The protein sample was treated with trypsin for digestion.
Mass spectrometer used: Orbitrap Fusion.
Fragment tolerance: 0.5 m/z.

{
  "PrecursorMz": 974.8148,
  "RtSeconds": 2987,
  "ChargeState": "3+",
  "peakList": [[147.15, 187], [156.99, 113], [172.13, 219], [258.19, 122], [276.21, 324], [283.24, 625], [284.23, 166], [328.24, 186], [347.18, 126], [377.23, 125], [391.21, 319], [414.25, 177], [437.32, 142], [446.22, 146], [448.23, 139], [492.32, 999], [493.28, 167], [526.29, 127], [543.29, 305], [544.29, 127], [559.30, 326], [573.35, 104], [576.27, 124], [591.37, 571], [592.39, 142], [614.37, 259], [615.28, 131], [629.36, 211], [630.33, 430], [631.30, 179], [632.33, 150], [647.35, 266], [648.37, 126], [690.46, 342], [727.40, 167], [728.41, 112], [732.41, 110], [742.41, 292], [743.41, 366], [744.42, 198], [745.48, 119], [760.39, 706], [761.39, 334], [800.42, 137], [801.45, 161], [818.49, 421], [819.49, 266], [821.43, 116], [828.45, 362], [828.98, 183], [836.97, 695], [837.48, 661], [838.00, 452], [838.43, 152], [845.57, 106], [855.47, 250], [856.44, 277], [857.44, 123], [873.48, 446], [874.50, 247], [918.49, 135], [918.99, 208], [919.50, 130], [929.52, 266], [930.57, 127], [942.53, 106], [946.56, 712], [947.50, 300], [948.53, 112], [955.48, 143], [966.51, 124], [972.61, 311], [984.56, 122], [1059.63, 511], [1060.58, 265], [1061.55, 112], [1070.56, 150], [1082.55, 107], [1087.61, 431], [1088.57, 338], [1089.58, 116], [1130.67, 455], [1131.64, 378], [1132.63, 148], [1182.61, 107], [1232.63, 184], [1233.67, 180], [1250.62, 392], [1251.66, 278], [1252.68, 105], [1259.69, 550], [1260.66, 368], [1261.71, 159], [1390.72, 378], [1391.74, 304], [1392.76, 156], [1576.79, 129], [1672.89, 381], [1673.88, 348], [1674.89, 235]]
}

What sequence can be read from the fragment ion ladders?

The precursor, m/z 974.8148 with charge state 3+, has neutral mass 2921.423 Da.

y ions in order from the C-terminus, measured from water plus a proton (19.018):
y1 147.15: +128.13 = K/Q
y2 276.21: +129.06 = E
y3 391.21: +115.00 = D
y4 492.32: +101.11 = T
y5 591.37: +99.05 = V
y6 690.46: +99.09 = V
y7 818.49: +128.03 = K/Q
y8 946.56: +128.07 = K/Q
y9 1059.63: +113.07 = L/I
y10 1130.67: +71.04 = A
y11 1259.69: +129.02 = E
y12 1390.72: +131.03 = M
y 1672.89: +282.17 = residues not identified by this step
Last y -> MH+ (whole peptide): 1249.54 = residues not identified by this step

b series, read from the N-terminus, starting from a proton (1.007):
b 347.18: +346.17 = a gap that fits C(+57.02) + W (order open)
b 576.27: +229.09 = a gap that fits D + N, or K/Q + T (order open)
b 647.35: +71.08 = A
b 760.39: +113.04 = L/I
b 873.48: +113.09 = L/I
b 972.61: +99.13 = V
b 1087.61: +115.00 = D
b 1250.62: +163.01 = Y

So far the sequence reads <gap 346.17><gap 229.09>ALLVDY<gap 282.17>MEAL(K/Q)(K/Q)VVTDE(K/Q), with masses in place of the unread parts. Leu and Ile weigh the same, so both are written L.

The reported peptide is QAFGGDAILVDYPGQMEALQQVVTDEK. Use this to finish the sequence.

QAF weighs 346.164, for the gap of 346.17.
GGD weighs 229.070, for the gap of 229.09.
PGQ weighs 282.133, for the gap of 282.17.
Whole peptide: calculated 2921.412 Da, measured 2921.423.

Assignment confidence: very strong, 99%
Annotation: [(147.15, "y1"), (172.13, "a2"), (258.19, "y2-18"), (276.21, "y2"), (347.18, "b3"), (391.21, "y3"), (492.32, "y4"), (493.28, "y4 iso1"), (559.30, "b6-17"), (573.35, "y5-18"), (576.27, "b6"), (591.37, "y5"), (592.39, "y5 iso1"), (629.36, "b7-18"), (630.33, "b7-17 or y11(2+)"), (647.35, "b7"), (648.37, "b7 iso1"), (690.46, "y6"), (732.41, "a8"), (742.41, "b8-18"), (743.41, "b8-17"), (744.42, "b8-17 iso1"), (760.39, "b8"), (761.39, "b8 iso1"), (801.45, "y7-17"), (818.49, "y7"), (819.49, "y7 iso1"), (836.97, "y15(2+)"), (855.47, "b9-18"), (856.44, "b9-17"), (857.44, "b9-17 iso1"), (873.48, "b9"), (874.50, "b9 iso1"), (918.49, "y16(2+)"), (929.52, "y8-17"), (930.57, "y8-17 iso1"), (946.56, "y8"), (947.50, "y8 iso1"), (972.61, "b10"), (1059.63, "y9"), (1060.58, "y9 iso1"), (1070.56, "b11-17"), (1087.61, "b11"), (1088.57, "b11 iso1"), (1130.67, "y10"), (1131.64, "y10 iso1"), (1232.63, "b12-18"), (1250.62, "b12"), (1251.66, "b12 iso1"), (1259.69, "y11"), (1260.66, "y11 iso1"), (1390.72, "y12"), (1391.74, "y12 iso1"), (1672.89, "y15"), (1673.88, "y15 iso1")]